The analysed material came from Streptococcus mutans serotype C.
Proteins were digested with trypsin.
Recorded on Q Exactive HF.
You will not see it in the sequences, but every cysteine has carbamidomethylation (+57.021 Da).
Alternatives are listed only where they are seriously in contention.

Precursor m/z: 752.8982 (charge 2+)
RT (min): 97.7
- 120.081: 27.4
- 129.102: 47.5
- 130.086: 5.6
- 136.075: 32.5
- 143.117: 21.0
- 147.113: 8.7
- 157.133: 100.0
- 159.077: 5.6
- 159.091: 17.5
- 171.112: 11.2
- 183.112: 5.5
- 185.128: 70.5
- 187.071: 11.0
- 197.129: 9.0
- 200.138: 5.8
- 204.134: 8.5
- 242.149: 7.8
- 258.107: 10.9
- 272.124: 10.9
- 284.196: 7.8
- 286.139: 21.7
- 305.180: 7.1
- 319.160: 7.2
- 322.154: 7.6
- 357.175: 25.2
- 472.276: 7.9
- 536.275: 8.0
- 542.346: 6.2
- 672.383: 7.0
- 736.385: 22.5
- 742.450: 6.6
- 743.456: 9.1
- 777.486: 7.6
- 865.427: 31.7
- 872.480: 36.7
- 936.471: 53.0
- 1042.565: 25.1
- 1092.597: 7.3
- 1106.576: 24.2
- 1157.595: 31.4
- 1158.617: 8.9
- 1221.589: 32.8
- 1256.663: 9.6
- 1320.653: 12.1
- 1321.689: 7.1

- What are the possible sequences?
  AIVDGLAESIM[+15.9949]ELK (almost certain, 99%)

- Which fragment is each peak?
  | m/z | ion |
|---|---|
| 129.10 | y1-H2O |
| 130.09 | y1-NH3 |
| 143.12 | int GL-CO |
| 147.11 | y1 |
| 157.13 | a2 |
| 171.11 | int GL |
| 185.13 | b2 |
| 242.15 | int GLA |
| 272.12 | int VDG |
| 284.20 | b3 |
| 286.14 | int DGL |
| 357.18 | int DGLA |
| 472.28 | y4-CH4SO |
| 536.28 | y4 |
| 736.39 | y6 |
| 865.43 | y7 |
| 936.47 | y8 |
| 1106.58 | y10 |
| 1157.60 | y11-CH4SO |
| 1221.59 | y11 |
| 1256.66 | y12-CH4SO |
| 1320.65 | y12 |

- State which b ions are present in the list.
  b2 and b3.

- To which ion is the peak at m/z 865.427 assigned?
  The peak at m/z 865.427 comes from y7, that is, the last 7 residues (ESIMELK), charge 1+.

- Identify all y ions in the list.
  y1, y4, y6, y7, y8, y10, y11 and y12.

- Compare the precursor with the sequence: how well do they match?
  Referenced to the computed m/z of 752.9000, the error is -2.4 ppm.